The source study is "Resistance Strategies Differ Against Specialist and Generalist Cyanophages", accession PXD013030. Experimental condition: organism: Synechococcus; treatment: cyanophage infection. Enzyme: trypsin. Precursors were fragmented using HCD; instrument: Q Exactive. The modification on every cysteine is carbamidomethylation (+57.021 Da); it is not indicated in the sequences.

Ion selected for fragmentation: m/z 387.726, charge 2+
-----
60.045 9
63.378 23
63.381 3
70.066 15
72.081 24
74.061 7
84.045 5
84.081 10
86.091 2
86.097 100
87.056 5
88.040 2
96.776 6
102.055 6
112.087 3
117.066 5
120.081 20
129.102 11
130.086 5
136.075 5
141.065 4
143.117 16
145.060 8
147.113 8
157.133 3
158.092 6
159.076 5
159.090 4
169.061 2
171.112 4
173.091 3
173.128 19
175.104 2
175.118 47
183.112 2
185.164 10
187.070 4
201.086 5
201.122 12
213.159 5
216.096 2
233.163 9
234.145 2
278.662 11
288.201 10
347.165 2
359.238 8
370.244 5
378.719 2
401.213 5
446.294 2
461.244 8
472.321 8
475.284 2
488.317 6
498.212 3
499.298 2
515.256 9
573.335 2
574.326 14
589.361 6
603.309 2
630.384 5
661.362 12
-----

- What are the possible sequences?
  SGGTLALR - good, 85%

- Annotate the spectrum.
  a1: 60.045
imm. T: 74.061
imm. L/I: 86.097
imm. R-17: 112.087
a2: 117.066
b2: 145.060
y1-17: 158.092
y1: 175.118
internal-GGT: 216.096
y2: 288.201
y3: 359.238
precursor-18(2+): 378.719
y4: 472.321
y6: 630.384

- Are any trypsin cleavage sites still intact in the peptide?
  The peptide contains none.

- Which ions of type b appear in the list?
  b2.